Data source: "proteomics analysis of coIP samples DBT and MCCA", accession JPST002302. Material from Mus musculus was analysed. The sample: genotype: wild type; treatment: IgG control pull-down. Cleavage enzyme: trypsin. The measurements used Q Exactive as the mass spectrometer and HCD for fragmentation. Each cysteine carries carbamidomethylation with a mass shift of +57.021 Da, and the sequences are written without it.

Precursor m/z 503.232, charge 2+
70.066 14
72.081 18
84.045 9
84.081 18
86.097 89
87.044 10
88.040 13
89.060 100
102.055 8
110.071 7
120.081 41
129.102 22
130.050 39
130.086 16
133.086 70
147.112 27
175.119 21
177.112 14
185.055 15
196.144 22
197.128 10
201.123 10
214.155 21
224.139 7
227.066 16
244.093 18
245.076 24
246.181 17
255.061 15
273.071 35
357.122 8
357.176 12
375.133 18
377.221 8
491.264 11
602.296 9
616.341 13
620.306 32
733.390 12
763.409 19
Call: [Acetyl]-DDIENMVK (prob. 80%)
Precursor neutral mass: 1004.449 Da
Explained peaks: imm. V 72.08; imm. E-H2O 84.05; imm. K-NH3 84.08; imm. L/I 86.10; imm. D 88.04; imm. E 102.06; y1-H2O 129.10; a1 130.05; y1-NH3 130.09; y1 147.11; a2 245.08; y2 246.18; b2-H2O 255.06; b2 273.07; int ENM-H2O 357.12; int IEN 357.18; int ENM 375.13; y3 377.22; y4 491.26; y5-H2O 602.30; y5 620.31; y6 733.39